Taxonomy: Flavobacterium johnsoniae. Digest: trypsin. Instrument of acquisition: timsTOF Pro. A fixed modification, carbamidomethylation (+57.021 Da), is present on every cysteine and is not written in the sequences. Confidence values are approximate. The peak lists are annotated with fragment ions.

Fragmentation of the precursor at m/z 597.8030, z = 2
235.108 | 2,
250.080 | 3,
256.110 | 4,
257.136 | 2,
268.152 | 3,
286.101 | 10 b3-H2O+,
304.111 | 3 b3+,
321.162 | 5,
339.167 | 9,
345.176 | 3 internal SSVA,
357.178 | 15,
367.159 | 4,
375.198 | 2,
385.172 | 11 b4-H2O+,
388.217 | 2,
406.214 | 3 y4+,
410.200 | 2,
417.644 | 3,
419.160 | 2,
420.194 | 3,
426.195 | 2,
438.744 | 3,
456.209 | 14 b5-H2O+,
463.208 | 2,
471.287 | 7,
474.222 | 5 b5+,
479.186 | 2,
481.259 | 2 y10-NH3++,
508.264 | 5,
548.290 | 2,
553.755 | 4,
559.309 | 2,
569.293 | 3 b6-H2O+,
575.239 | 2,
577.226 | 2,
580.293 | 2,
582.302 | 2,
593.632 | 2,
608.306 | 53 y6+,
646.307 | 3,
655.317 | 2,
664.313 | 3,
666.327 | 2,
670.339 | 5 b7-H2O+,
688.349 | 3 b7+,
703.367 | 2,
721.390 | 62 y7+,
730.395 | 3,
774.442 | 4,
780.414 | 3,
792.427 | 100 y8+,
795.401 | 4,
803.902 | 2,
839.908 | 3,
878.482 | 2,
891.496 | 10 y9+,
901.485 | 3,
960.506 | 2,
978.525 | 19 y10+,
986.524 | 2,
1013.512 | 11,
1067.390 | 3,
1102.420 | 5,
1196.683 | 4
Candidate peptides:
#1 ESSVAITTMGAK 99%
Modifications: none | Elemental formula: C49H87N13O19S | Precursor mass error: -4.0 ppm | Protein match: Outer membrane receptor proteins, mostly Fe transport (SAMN05444388_101690, A0A1M5H4G5) | Taxon: Flavobacterium johnsoniae